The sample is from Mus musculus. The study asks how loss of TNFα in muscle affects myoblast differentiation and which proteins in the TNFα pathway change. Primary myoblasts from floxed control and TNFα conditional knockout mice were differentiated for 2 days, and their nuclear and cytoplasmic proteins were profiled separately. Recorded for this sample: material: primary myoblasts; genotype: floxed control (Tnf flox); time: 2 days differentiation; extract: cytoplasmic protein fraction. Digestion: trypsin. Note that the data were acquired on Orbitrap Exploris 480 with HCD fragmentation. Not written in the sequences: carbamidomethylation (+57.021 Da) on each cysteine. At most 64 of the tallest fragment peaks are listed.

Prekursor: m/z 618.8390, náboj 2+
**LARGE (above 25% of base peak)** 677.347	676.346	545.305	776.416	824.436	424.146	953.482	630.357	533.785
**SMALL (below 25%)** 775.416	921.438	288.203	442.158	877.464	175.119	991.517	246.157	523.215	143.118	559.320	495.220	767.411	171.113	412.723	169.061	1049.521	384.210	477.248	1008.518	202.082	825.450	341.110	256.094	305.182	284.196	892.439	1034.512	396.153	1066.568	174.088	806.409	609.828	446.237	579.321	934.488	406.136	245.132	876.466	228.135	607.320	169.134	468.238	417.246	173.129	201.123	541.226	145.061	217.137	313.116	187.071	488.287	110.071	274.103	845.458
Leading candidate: GLLEGHALAEAR
Estimated confidence: 99%
Monoisotopic mass: 1235.6622 Da | Mass error: +1.0 ppm | Intensity explained: 32% | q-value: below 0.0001 | Neutral mass: 1235.663 Da | Order not shown by the fragments: G1-L2, A9-E10
Fragment matches:
110.071	immonium H
143.118	a2
171.113	b2
175.119	y1
246.157	y2
284.196	b3
384.210	y7^2
412.723	y8^2
446.237	y4
468.238	y9-H2O^2
477.248	y9^2
533.785	y10^2
559.320	y5
579.321	a6
607.320	b6
609.828	precursor-H2O^2
630.357	y6
767.411	y7
824.436	y8
953.482	y9
991.517	b10
1066.568	y10